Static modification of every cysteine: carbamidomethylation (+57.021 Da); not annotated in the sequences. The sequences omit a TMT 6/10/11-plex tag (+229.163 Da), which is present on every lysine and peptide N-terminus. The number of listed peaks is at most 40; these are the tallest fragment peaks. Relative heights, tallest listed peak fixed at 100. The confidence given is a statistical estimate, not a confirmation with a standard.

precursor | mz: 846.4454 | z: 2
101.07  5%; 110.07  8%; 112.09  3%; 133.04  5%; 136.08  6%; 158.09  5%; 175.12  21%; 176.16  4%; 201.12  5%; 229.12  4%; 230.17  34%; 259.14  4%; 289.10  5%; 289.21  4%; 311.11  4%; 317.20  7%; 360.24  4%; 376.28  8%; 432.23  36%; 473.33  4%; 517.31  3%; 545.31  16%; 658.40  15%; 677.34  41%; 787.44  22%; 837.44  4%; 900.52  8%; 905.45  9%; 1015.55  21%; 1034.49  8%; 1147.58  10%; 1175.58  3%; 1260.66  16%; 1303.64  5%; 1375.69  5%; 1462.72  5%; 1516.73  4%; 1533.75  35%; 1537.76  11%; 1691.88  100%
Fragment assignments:
- 175.12: y1+ +R
- 517.31: y4+ +QLT
- 677.34: y5+ +C
- 905.45: y7+ +LD
- 1034.49: y8+ +E
- 1147.58: y9+ +L
- 1260.66: y10+ +L
- 1375.69: y11+ +D
- 317.20: b1+ +S
- 432.23: b2+ +D
- 545.31: b3+ +L
- 658.40: b4+ +L
- 787.44: b5+ +E
- 900.52: b6+ +L
- 1015.55: b7+ +D
- 1175.58: b8+ +C
- 1303.64: b9+ +Q
- 158.09: y1-NH3+
- 259.14: y2-NH3+
- 289.21: a1+
- 837.44: precursor-H2O++
- 1691.88: precursor+
- 201.12: int(DL-CO)
- 229.12: int(DL)
- 289.10: int(CQ)
- 101.07: imm. Q
- 112.09: imm. R-NH3
- 133.04: imm. C(cam)
- 230.17: intact tag
Leading candidate: SDLLELDCQLTR
Assignment confidence: 0.99
Mods: only the fixed ones | Chemical formula: C68[13C]4H123N18[15N]O25S | Monoisotopic mass: 1690.8763 Da | Error: -0.0 ppm | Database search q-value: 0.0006 | Source protein: Lysophospholipase D GDPD3 (GDPD3, Q7L5L3) | Location: 67-78 | Measured neutral mass: 1690.876 Da | Order taken from the database: L10-T11

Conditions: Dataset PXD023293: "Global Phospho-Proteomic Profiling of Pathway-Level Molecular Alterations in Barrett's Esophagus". The sample was obtained from Homo sapiens. Sample details: material: esophageal biopsy; multiplexed: Barrett's esophagus, paired adjacent normal and non-Barrett's control biopsies. Protease for the digest: trypsin. The peptides were measured on Q Exactive HF-X. Multiply charged fragments may be listed at their singly charged m/z, since the data were charge-deconvoluted.